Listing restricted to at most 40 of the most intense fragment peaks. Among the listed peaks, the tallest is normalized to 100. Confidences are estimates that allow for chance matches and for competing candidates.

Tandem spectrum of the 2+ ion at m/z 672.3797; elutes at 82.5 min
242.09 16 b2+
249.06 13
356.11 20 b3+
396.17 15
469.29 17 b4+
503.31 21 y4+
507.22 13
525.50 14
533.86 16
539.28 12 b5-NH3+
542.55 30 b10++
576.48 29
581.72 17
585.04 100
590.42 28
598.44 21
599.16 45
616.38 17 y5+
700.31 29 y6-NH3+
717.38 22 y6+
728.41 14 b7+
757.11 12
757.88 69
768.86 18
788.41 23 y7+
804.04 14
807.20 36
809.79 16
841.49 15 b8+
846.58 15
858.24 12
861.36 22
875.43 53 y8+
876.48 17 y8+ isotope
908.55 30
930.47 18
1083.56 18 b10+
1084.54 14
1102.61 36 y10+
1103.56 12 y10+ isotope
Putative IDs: {"LQNLSATLKNIE": 0.99}
Modifications: none
Molecular formula: C58H102N16O20
Monoisotopic mass: 1342.7456 Da
Bonds covered: 8 of 11
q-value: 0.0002
Taxon: Schizosaccharomyces pombe
Neutral mass: 1342.745 Da
Residues the ladder does not order: L1-Q2, K9-N10, I11-E12

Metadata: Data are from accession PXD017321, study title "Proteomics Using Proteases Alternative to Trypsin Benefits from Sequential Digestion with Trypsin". The sample derives from Schizosaccharomyces pombe OY26. Sample conditions: strain: oy26; material: whole cell lysate; extract: in-gel digest with GluC. The protease used was Glu-C. The mass spectrometer used was LTQ Orbitrap Elite, with CID as the fragmentation method. The fragment scans are low resolution (about ±0.5 m/z).